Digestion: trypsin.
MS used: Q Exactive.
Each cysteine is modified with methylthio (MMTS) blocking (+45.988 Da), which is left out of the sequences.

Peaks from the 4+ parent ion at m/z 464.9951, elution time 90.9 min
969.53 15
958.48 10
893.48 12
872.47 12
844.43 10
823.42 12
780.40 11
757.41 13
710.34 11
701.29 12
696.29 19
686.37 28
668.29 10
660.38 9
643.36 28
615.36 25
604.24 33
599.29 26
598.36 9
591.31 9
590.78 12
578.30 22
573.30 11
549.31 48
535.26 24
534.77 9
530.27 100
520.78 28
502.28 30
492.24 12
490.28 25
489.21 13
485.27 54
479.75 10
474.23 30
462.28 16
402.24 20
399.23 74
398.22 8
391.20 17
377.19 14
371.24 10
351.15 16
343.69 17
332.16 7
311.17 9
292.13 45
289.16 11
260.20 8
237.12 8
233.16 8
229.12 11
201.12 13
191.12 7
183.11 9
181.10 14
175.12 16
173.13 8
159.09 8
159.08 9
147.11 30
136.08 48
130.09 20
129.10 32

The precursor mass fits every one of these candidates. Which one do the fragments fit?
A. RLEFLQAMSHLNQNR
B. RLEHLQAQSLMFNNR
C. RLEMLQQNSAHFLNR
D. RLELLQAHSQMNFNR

RLEMLQQNSAHFLNR (C).

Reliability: 99%
Fragment annotation: 175.12 (y1) | 289.16 (y2) | 402.24 (y3) | 549.31 (y4) | 686.37 (y5) | 343.69 (y5^2+) | 757.41 (y6) | 844.43 (y7) | 958.48 (y8) | 479.75 (y8^2+) | 399.23 (b3) | 530.27 (b4) | 643.36 (b5) | 534.77 (y9-H2O^2+) | 535.26 (y9-NH3^2+) | 599.29 (y10-NH3^2+) | 191.12 (b3-H2O^2+) | 371.24 (a3) | 502.28 (a4) | 615.36 (a5) | 398.22 (internal HFL)